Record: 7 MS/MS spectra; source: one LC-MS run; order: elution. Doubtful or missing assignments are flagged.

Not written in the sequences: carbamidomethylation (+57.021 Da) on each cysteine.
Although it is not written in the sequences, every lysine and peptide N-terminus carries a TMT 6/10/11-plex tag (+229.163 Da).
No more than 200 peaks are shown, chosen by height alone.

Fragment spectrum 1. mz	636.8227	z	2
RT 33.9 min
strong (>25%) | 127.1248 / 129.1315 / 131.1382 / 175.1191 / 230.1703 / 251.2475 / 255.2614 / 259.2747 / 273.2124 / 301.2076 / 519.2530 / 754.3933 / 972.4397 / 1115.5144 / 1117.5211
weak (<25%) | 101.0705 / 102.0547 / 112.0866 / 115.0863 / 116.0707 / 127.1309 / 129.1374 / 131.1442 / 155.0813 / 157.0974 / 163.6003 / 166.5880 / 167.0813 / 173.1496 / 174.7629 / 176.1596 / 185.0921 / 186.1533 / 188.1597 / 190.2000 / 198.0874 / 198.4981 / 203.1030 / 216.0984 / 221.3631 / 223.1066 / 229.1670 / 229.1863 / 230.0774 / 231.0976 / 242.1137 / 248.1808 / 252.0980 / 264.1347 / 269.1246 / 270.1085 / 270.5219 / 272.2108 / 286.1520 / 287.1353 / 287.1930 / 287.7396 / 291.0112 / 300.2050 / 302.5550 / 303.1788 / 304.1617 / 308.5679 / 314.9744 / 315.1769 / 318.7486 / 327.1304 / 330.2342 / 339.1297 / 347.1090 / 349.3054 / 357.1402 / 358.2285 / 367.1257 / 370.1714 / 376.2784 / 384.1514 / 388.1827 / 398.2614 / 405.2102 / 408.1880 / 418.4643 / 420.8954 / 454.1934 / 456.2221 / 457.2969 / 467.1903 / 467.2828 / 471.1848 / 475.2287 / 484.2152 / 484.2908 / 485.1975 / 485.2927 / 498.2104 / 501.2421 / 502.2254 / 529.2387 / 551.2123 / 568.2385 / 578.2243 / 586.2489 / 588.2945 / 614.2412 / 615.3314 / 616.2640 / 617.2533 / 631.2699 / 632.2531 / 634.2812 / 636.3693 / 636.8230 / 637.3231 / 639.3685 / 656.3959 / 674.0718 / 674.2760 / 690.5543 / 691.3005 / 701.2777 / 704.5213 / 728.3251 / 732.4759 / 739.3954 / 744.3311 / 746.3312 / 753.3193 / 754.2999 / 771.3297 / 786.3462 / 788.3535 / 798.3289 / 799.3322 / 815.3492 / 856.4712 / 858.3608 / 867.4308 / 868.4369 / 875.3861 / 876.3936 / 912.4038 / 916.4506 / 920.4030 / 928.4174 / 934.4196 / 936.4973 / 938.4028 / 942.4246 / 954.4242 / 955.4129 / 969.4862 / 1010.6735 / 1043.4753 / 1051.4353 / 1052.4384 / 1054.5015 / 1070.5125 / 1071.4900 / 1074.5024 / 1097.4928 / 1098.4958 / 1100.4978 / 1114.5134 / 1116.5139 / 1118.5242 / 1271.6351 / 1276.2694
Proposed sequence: APSPGDNTER (almost certain, 99%)
Backbone bonds with an ion: 9 of 9; Neutral mass: 1271.631 Da
Annotation: 102.0547: Imm-E | 112.0866: Imm-R-NH3 | 127.1248: reporter | 127.1309: reporter | 129.1315: reporter | 129.1374: reporter | 131.1382: reporter | 131.1442: reporter | 155.0813: int PG | 157.0974: int PS-CO | 167.0813: int PS-H2O | 175.1191: y1 | 185.0921: int PS | 198.0874: int NT-H2O | 203.1030: int TE-CO | 216.0984: int NT | 230.0774: int DN | 230.1703: tag ion | 231.0976: int TE | 242.1137: int SPG | 270.1085: int PGD | 273.2124: a1 | 286.1520: y2-H2O | 287.1353: y2-NH3 | 301.2076: b1 | 304.1617: y2 | 357.1402: int SPGD | 384.1514: int PGDN | 388.1827: y3-NH3 | 398.2614: b2 | 405.2102: y3 | 454.1934: int PSPGD | 457.2969: a3 | 467.2828: b3-H2O | 485.1975: int PGDNT | 485.2927: b3 | 501.2421: y4-H2O | 502.2254: y4-NH3 | 519.2530: y4 | 568.2385: int PSPGDN | 614.2412: int PGDNTE | 616.2640: y5-H2O | 617.2533: y5-NH3 | 634.2812: y5 | 636.8230: precursor++ | 639.3685: b5 | 674.2760: y6-NH3 | 691.3005: y6 | 754.3933: b6 | 771.3297: y7-NH3 | 788.3535: y7 | 858.3608: y8-NH3 | 868.4369: b7 | 875.3861: y8 | 876.3936: y8 13C | 954.4242: y9-H2O | 955.4129: y9-NH3 | 969.4862: b8 | 972.4397: y9

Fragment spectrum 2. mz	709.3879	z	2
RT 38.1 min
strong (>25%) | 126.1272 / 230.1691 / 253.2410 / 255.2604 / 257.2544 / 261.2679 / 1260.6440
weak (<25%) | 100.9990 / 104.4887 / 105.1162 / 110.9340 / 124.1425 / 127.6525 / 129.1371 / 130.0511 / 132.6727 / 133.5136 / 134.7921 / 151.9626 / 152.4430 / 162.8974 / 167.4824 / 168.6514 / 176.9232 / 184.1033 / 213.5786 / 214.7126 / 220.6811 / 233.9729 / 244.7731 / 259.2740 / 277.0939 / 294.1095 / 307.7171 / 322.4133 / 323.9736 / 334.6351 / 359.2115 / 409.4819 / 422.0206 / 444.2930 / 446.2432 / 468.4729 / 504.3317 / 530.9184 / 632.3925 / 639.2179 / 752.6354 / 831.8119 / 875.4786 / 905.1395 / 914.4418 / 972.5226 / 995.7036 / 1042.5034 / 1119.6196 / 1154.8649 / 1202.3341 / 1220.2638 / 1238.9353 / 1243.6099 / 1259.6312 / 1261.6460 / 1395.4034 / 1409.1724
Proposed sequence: ESPENQQK (highly likely, 90%)
Backbone bonds with an ion: 6 of 7; Neutral mass: 1416.761 Da
Annotation: 126.1272: reporter | 129.1371: reporter | 230.1691: tag ion | 359.2115: b1 | 446.2432: b2 | 504.3317: y2 | 632.3925: y3 | 875.4786: y5 | 914.4418: b6 | 972.5226: y6 | 1042.5034: b7

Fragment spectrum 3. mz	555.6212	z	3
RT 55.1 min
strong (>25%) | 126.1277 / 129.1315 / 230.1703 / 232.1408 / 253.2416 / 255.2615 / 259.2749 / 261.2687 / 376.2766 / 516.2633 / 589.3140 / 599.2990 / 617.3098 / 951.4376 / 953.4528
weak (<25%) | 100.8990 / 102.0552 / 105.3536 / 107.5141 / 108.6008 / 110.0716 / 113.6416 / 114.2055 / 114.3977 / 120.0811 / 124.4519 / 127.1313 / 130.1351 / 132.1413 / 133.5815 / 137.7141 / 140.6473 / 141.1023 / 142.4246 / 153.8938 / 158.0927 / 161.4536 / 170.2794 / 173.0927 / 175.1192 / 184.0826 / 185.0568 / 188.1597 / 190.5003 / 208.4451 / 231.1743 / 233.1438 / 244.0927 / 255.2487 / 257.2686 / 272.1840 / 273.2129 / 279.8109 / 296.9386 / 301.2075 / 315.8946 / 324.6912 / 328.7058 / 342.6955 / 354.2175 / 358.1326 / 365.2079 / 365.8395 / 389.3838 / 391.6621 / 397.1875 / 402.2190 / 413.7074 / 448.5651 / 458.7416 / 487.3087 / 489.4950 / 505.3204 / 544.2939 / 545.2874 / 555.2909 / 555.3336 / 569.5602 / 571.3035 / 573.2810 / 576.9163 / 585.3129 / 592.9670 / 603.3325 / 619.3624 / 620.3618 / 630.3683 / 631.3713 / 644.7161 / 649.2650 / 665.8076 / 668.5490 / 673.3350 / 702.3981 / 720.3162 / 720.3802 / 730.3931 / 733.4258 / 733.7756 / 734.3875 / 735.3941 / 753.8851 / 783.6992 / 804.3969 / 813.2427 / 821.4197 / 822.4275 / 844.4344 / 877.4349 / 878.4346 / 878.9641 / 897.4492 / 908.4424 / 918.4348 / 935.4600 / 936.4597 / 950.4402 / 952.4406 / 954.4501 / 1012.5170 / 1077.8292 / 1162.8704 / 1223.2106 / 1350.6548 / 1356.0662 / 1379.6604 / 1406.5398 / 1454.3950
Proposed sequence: GDNTINSDNEK (almost certain, 99%)
Backbone bonds with an ion: 9 of 10; Neutral mass: 1663.842 Da
Annotation: 102.0552: Imm-E | 126.1277: reporter | 127.1313: reporter | 129.1315: reporter | 130.1351: reporter | 230.1703: tag ion | 231.1743: tag ion 13C | 376.2766: y1 | 402.2190: b2 | 487.3087: y2-H2O | 505.3204: y2 | 516.2633: b3 | 589.3140: a4 | 599.2990: b4-H2O | 617.3098: b4 | 619.3624: y3 | 620.3618: y3 13C | 702.3981: a5 | 730.3931: b5 | 734.3875: y4 | 735.3941: y4 13C | 804.3969: y5-NH3 | 821.4197: y5 | 822.4275: y5 13C | 844.4344: b6 | 918.4348: y6-NH3 | 935.4600: y6 | 936.4597: y6 13C

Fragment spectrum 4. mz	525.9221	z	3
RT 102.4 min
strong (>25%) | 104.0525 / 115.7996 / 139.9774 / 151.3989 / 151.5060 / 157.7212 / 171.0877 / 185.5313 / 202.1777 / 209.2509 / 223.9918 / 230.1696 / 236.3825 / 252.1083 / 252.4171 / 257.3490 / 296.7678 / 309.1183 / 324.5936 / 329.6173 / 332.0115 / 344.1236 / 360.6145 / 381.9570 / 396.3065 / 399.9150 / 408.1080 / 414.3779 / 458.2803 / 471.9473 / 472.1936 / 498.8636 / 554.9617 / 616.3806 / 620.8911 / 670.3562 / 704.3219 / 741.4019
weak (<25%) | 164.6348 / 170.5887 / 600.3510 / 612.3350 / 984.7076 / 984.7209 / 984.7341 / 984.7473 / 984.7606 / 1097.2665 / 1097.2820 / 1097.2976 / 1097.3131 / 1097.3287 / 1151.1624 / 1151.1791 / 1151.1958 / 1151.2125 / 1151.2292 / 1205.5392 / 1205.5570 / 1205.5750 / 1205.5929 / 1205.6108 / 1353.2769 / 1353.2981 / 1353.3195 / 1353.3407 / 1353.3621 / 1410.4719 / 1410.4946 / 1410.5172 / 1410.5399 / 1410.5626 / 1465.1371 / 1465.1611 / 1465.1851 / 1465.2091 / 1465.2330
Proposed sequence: DLPDAMPTDSER (highly likely, 90%)
Backbone bonds with an ion: 4 of 11; Neutral mass: 1574.744 Da
Annotation: 104.0525: Imm-M | 230.1696: tag ion | 458.2803: b2 | 670.3562: b4 | 704.3219: y6 | 741.4019: b5

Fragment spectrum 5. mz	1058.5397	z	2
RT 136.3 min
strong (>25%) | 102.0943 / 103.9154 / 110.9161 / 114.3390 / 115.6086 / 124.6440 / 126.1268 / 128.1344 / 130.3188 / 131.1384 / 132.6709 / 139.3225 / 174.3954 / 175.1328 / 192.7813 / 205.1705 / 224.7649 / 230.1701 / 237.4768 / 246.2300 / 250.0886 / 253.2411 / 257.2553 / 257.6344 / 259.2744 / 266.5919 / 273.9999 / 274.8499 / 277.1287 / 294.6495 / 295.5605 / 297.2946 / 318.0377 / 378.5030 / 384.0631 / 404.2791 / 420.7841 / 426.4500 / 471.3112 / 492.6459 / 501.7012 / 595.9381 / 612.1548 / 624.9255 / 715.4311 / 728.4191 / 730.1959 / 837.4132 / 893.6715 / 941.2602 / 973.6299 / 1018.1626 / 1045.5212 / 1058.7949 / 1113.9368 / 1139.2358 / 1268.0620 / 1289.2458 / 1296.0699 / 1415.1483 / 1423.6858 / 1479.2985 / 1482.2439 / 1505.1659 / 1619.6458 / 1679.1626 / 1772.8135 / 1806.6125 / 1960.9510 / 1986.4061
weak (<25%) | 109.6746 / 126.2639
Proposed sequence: LQQEVEDANVELESQR (about even, 60%)
Neutral mass: 2115.065 Da
Annotation: 126.1268: reporter | 128.1344: reporter | 131.1384: reporter | 230.1701: tag ion | 471.3112: b2 | 728.4191: b4 | 1045.5212: y9

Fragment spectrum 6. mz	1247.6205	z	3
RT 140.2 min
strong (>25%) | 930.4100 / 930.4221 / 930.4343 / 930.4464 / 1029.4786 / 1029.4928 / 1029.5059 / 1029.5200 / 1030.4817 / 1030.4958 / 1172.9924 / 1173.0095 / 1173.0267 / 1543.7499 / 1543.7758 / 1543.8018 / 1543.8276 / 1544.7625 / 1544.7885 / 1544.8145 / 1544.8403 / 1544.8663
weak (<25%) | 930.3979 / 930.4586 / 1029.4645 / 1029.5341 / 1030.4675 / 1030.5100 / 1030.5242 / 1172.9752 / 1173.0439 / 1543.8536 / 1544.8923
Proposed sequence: EQGEEQVPSTEELQEPGTPTGPPLEHIQEIGR (about even, 60%)
Neutral mass: 3739.840 Da
Annotation: 930.4343: b6 | 1029.5059: b7 | 1543.8276: y14

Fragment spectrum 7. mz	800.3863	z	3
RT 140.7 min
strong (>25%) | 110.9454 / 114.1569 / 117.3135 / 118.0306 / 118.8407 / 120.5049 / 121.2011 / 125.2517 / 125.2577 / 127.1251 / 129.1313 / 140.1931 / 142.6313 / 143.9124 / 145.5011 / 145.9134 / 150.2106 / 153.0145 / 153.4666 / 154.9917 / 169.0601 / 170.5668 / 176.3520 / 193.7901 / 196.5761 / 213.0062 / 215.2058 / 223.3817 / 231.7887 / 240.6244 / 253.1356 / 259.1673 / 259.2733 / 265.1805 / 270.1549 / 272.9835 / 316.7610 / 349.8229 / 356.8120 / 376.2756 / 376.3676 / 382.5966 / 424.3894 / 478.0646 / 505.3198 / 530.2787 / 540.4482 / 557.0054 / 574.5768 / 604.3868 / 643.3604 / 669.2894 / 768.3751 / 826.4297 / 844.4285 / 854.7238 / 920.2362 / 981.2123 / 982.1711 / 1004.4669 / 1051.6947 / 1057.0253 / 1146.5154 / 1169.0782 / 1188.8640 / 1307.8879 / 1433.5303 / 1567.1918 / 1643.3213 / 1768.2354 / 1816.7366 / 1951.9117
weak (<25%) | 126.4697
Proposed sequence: GQDISNCVFDDADEVEK (highly likely, 90%)
Backbone bonds with an ion: 7 of 16; Neutral mass: 2398.137 Da
Annotation: 127.1251: reporter | 129.1313: reporter | 376.2756: y1 | 505.3198: y2 | 530.2787: b3 | 604.3868: y3 | 643.3604: b4 | 826.4297: b6-H2O | 844.4285: b6 | 1004.4669: b7

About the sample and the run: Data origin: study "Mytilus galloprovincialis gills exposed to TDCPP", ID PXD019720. Sampled organism(s): Mytilus galloprovincialis. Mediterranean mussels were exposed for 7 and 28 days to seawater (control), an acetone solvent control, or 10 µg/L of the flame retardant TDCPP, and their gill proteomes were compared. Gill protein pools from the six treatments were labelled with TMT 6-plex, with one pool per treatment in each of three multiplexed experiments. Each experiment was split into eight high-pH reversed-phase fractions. Sample conditions: run type: fraction series; material: gills; mixed conditions: control, solvent control (acetone) and TDCPP 10 µg/L at 7 and 28 days; extract: high pH reversed-phase peptide fraction; fraction: fraction 1. The enzyme used for digestion was trypsin. The instrument in this experiment was LTQ Orbitrap Elite.